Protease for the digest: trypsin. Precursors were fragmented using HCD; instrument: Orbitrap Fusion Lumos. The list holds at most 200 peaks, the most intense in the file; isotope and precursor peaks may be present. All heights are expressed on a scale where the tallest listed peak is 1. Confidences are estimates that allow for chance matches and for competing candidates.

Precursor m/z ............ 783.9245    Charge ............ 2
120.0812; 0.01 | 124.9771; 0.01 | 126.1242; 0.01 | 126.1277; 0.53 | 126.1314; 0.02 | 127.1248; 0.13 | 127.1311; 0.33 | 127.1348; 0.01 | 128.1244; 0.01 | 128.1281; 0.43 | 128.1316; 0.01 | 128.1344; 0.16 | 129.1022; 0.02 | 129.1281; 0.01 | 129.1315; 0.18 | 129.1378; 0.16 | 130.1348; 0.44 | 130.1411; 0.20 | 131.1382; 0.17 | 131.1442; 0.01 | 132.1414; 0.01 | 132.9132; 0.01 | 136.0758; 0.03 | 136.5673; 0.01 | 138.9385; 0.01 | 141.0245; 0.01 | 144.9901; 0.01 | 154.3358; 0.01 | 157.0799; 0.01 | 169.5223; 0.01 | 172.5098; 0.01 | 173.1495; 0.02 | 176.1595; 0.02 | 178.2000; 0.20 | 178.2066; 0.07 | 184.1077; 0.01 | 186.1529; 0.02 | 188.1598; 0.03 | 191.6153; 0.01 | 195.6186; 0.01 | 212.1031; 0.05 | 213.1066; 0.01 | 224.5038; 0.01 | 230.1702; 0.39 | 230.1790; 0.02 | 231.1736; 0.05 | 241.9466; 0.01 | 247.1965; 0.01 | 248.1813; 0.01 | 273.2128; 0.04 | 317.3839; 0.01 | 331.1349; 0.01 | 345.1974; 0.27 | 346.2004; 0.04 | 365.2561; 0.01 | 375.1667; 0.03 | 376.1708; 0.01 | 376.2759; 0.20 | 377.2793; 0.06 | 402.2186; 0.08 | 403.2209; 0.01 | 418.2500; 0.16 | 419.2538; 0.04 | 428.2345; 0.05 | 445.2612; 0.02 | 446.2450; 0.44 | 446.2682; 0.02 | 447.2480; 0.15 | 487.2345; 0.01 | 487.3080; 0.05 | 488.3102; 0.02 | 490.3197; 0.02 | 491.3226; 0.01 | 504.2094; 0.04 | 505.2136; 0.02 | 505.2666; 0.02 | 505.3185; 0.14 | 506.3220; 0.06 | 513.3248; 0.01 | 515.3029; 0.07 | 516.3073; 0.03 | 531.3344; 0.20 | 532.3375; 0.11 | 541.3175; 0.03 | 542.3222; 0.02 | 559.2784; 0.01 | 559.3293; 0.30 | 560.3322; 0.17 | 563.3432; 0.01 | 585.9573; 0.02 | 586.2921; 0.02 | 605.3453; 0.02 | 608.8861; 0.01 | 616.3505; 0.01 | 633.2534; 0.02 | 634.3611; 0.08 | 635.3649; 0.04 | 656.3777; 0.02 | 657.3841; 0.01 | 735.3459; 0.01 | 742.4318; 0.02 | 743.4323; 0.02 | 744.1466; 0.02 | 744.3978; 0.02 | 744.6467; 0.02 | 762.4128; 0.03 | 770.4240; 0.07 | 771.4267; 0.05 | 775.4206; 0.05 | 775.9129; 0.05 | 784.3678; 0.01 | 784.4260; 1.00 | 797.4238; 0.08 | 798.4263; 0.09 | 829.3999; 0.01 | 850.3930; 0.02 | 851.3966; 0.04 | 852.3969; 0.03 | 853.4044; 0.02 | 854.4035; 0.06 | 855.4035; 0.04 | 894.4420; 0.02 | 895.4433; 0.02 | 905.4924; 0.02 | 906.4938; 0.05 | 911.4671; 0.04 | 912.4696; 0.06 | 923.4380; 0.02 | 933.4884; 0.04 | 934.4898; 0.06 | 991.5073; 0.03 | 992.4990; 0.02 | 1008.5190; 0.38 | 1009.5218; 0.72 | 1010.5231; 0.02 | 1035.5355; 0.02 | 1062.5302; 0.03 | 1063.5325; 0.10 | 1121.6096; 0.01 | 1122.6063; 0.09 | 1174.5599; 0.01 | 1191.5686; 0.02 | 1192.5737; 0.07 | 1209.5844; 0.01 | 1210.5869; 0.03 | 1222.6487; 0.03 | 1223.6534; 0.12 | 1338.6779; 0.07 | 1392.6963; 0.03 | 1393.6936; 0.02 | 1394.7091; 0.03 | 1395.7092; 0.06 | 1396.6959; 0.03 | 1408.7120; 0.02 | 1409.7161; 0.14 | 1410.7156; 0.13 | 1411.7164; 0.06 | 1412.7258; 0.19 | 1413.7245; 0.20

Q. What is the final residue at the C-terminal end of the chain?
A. Lysine [K].

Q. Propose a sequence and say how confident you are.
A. [+229.1629]-DTLPNYEEK[+229.1629], very strong

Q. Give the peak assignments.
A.
126.12 reporter ion
126.13 reporter ion
126.13 reporter ion
127.12 reporter ion
127.13 reporter ion
127.13 reporter ion
128.12 reporter ion
128.13 reporter ion
128.13 reporter ion
128.13 reporter ion
129.13 reporter ion
129.13 reporter ion
129.14 reporter ion
130.13 reporter ion
130.14 reporter ion
131.14 reporter ion
131.14 reporter ion
132.14 reporter ion isotope
136.08 immonium Y
184.11 internal-PN-CO
212.10 internal-PN
213.11 internal-PN isotope
230.17 tag ion
231.17 tag ion isotope
345.20 b1+
346.20 b1+ isotope
375.17 internal-PNY
376.17 internal-PNY isotope
376.28 y1+
377.28 y1+ isotope
418.25 a2+
419.25 a2+ isotope
428.23 b2-H2O+
446.25 b2+
447.25 b2+ isotope
487.31 y2-H2O+
488.31 y2-H2O+ isotope
504.21 internal-PNYE
505.21 internal-PNYE isotope
505.32 y2+
506.32 y2+ isotope
531.33 a3+
532.34 a3+ isotope
541.32 b3-H2O+
542.32 b3-H2O+ isotope
559.33 b3+
560.33 b3+ isotope
616.35 y3-H2O+
633.25 internal-PNYEE
634.36 y3+
635.36 y3+ isotope
656.38 b4+
657.38 b4+ isotope
742.43 a5+
770.42 b5+
771.43 b5+ isotope
797.42 y4+
894.44 y5-NH3+
905.49 a6+
911.47 y5+
933.49 b6+
1008.52 y6+
1062.53 b7+
1121.61 y7+
1191.57 b8+
1222.65 y8+

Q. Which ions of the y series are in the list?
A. y1, y2, y3, y4, y5, y6, y7 and y8.

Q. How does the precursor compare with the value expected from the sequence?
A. Theory gives m/z 783.9244; the error is then +0.1 ppm.